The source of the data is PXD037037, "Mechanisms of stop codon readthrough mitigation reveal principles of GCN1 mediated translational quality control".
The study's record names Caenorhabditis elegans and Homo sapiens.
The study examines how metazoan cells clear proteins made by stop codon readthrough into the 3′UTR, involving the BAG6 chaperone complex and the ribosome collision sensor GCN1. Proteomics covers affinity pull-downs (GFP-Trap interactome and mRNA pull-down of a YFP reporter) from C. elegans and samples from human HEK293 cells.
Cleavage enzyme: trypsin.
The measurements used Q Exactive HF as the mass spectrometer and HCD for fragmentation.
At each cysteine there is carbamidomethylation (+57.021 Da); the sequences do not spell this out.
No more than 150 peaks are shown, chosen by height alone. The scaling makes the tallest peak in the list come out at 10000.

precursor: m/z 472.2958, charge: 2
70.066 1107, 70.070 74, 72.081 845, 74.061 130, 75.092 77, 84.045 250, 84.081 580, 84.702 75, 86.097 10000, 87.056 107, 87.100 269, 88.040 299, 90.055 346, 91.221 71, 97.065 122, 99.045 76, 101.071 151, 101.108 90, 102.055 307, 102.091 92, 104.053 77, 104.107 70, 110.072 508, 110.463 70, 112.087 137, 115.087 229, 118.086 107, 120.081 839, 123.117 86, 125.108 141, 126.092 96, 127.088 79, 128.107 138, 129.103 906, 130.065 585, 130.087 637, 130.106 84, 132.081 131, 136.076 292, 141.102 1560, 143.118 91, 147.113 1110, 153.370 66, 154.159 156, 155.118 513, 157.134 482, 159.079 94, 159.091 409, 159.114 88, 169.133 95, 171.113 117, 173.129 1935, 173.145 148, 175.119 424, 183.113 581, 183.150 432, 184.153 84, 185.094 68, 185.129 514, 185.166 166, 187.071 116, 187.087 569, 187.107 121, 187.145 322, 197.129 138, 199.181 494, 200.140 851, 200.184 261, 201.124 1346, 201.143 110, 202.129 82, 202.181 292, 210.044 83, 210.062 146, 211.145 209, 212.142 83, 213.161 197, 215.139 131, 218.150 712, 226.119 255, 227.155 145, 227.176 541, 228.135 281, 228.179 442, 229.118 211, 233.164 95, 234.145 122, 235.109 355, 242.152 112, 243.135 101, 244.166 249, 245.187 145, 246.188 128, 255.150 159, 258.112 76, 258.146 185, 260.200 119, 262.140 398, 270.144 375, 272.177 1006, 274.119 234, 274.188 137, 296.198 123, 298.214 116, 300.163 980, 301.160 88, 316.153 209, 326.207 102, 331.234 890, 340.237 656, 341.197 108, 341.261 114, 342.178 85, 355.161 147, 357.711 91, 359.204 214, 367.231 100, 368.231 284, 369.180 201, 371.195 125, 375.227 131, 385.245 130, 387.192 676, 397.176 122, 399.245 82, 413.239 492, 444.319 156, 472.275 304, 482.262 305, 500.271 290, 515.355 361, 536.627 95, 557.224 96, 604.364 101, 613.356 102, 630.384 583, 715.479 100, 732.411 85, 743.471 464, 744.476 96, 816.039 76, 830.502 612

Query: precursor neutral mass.
Computed: 942.577 Da. Method: (m/z − 1.00728) × 2.

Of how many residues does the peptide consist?
Residues: 9.

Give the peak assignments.
86.097 = imm(L/I), 173.129 = a(2), 201.124 = b(2), 147.113 = y(1), 129.103 = y(1)-H2O, 331.234 = y(3), 200.140 = y(2)-H2O, 218.150 = y(2), 130.087 = y(1)-NH3, 830.502 = y(8), 630.384 = y(6), 183.113 = b(2)-H2O, 84.081 = imm(K-NH3), 227.176 = int(IL), 185.129 = int(AI), 199.181 = int(IL-CO), 413.239 = int(LDAI), 157.134 = int(AI-CO), 743.471 = y(7), 515.355 = y(5), 482.262 = b(5)-H2O, 472.275 = a(5), 88.040 = imm(D), 500.271 = b(5), 87.100 = imm(L/I) iso1, 229.118 = int(LD), 316.153 = int(SLD), 444.319 = y(4), 296.198 = b(3)-H2O, 298.214 = int(AIL), 187.071 = int(DA), 201.143 = y(2)-H2O iso1, 613.356 = b(6), 744.476 = y(7) iso1, 101.108 = imm(K), 130.106 = y(1)-H2O iso1, 202.129 = b(2) iso1

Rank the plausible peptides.
* LSLDAILAK (99%)

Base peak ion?
mz=86.097; ion=imm(L/I); description=the immonium ion of leucine or isoleucine

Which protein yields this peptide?
Large ribosomal subunit protein eL24 (rpl-24, O01868, Caenorhabditis elegans), residues 88 to 96.

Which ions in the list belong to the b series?
b2, b5 and b6.

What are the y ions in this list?
y1, y2, y3, y4, y5, y6, y7 and y8.